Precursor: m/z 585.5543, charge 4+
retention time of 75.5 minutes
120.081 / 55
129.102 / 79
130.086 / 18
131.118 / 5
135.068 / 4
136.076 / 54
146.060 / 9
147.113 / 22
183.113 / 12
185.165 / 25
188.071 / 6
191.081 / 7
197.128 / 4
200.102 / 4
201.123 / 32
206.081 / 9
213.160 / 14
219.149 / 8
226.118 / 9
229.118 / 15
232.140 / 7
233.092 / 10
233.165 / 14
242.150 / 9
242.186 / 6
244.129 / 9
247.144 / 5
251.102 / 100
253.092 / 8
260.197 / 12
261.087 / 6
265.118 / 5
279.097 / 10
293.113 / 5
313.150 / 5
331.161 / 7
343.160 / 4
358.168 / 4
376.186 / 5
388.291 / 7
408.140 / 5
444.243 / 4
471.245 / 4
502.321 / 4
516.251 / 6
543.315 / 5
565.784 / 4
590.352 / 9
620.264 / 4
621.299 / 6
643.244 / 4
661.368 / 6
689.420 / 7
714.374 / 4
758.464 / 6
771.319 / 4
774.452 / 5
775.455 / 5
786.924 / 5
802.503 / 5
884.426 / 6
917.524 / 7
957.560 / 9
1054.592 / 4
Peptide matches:
1) DYEVFIKDFQHDIVSDKIK, probability 0.99
PTMs: none
Calculated monoisotopic mass: 2338.1845 Da
Precursor error: +1.5 ppm
Bond coverage: 11 of 18
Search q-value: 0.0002
Protein: Large ribosomal subunit protein bL25 (rplY, Q73N16)
Location: 70-88
Taxon: Treponema denticola
Neutral mass: 2338.188 Da
Identified fragments: 120.08 is imm(F), 129.10 is y1-H2O, 130.09 is y1-NH3, 136.08 is imm(Y), 147.11 is y1, 185.17 is int(IV-CO), 201.12 is int(EV-CO), 213.16 is int(IV), 219.15 is int(VF-CO), 229.12 is int(EV), 242.19 is y2-H2O, 244.13 is int(KD), 247.14 is int(VF), 251.10 is a2, 253.09 is int(HD), 260.20 is y2, 261.09 is b2-H2O, 265.12 is int(YE-CO), 279.10 is b2, 293.11 is int(YE), 313.15 is int(SDK-H2O), 331.16 is int(SDK), 376.19 is int(EVF), 388.29 is y3, 408.14 is b3, 444.24 is int(SDKI), 590.35 is y5, 689.42 is y6, 786.92 is y13^2, 802.50 is y7, 917.52 is y8, 1054.59 is y9

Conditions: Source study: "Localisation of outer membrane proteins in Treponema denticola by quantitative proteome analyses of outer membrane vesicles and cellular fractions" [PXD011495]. The sample under study is from Treponema denticola ATCC 35405. Conditions of this sample: strain: ATCC 35405. Protease: trypsin. MS/MS acquired on Q Exactive.